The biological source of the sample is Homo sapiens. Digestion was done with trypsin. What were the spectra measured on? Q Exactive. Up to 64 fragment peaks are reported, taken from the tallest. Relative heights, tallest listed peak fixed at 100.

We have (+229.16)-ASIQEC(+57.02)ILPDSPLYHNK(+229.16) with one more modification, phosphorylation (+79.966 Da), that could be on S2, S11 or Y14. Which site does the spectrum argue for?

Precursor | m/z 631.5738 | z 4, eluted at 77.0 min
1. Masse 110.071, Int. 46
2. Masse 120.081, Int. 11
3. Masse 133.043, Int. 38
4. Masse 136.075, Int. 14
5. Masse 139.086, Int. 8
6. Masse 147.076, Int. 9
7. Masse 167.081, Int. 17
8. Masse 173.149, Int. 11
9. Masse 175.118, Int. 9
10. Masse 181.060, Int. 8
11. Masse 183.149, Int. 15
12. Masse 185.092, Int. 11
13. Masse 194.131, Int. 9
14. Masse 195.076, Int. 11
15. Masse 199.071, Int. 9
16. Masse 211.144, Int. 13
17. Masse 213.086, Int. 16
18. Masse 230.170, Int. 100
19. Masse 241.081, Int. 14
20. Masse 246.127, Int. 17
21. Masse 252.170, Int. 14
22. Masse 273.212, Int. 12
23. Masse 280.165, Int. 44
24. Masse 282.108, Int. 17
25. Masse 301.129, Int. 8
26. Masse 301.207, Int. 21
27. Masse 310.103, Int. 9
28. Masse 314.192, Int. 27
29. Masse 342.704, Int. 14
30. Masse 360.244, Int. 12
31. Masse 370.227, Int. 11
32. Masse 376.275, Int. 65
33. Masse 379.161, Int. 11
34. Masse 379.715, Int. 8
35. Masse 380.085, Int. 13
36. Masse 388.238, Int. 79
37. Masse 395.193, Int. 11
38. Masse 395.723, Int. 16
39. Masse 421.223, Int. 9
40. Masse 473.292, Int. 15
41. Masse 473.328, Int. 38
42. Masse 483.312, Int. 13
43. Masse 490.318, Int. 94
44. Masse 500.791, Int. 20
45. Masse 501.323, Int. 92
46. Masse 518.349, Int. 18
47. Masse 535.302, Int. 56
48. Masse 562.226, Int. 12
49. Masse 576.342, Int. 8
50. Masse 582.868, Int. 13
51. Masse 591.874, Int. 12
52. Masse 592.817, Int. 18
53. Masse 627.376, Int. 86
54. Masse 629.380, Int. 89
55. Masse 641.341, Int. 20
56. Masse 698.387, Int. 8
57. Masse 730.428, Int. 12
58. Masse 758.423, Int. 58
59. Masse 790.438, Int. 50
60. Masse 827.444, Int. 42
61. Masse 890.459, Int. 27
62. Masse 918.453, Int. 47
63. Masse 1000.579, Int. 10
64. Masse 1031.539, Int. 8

Site: S11. Peptide: (+229.16)-ASIQEC(+57.02)ILPDS(+79.97)PLYHNK(+229.16). Ion(s) y4^2 at 395.723, y6^2 at 500.791 and y4 at 790.438: match for S11, no match for Y14. Checked against b2 at 388.238, b3 at 501.323 and b4 at 629.380: S11 fits, no fit for S2.

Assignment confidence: 0.99
Fragment ions: 230.170: cleaved tag; 490.318: y2; 501.323: b3; 629.380: b4; 627.376: y3; 388.238: b2; 376.275: y1; 758.423: b5; 535.302: y7-H3PO4^2; 790.438: y4; 918.453: b6; 110.071: immonium H; 133.043: immonium C(cam); 473.328: a3; 890.459: a6; 314.192: y3^2; 301.207: b1; 500.791: y6^2; 641.341: y9-H3PO4^2; 592.817: y8-H3PO4^2; 213.086: int(PD); 395.723: y4^2; 473.292: y2-NH3; 183.149: int(LP-CO); 136.075: immonium Y; 483.312: b3-H2O; 380.085: int(PDS(+79.97)); 211.144: int(LP); 730.428: a5; 273.212: a1; 360.244: a2; 185.092: int(PD-CO); 370.227: b2-H2O; 1000.579: y6; 1031.539: b7; 301.129: int(YH)